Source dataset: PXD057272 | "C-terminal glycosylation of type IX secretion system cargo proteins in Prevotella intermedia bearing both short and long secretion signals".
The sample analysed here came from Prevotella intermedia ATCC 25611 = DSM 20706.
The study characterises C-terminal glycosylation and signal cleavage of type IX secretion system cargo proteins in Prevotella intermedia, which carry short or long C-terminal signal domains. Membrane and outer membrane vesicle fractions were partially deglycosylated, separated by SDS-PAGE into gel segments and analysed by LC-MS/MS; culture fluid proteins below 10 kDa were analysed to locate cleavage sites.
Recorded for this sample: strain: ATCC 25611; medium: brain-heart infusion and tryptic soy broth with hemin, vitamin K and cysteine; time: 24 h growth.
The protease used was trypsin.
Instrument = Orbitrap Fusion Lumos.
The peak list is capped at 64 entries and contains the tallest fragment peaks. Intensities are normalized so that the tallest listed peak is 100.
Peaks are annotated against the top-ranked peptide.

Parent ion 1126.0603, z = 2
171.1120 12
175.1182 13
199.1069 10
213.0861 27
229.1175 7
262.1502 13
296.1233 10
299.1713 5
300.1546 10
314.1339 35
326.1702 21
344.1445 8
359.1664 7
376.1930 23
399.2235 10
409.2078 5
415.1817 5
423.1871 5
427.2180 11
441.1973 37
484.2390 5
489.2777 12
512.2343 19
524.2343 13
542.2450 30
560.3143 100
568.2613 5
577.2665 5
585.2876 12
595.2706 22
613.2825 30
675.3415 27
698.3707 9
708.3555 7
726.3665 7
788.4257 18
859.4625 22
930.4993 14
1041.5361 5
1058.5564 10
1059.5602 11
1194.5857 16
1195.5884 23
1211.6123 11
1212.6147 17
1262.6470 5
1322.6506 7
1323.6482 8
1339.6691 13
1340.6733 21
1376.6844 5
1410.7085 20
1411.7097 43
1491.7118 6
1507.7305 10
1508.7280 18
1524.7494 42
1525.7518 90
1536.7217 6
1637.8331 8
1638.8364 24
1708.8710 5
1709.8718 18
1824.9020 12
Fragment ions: y1 (175.1182) | y11 (1340.6733) | y12 (1411.7097) | y13 (1525.7518) | y14 (1638.8364) | b5 (512.2343) | b6 (613.2825) | b7 (726.3665) | y11-H2O (1322.6506) | y11-NH3 (1323.6482) | y13-H2O (1507.7305) | y13-NH3 (1508.7280) | b6-H2O (595.2706) | b7-H2O (708.3555) | a5 (484.2390) | a6 (585.2876) | a7 (698.3707) | internal-LNA (299.1713) | internal-PDDTL (542.2450)
Proposed peptide: LAPDDTLNAALMKLQHNDDR
Est. probability: 90%
Theoretical neutral mass: 2250.1063 Da
Error: -0.1 ppm
Bond coverage: 6 of 19
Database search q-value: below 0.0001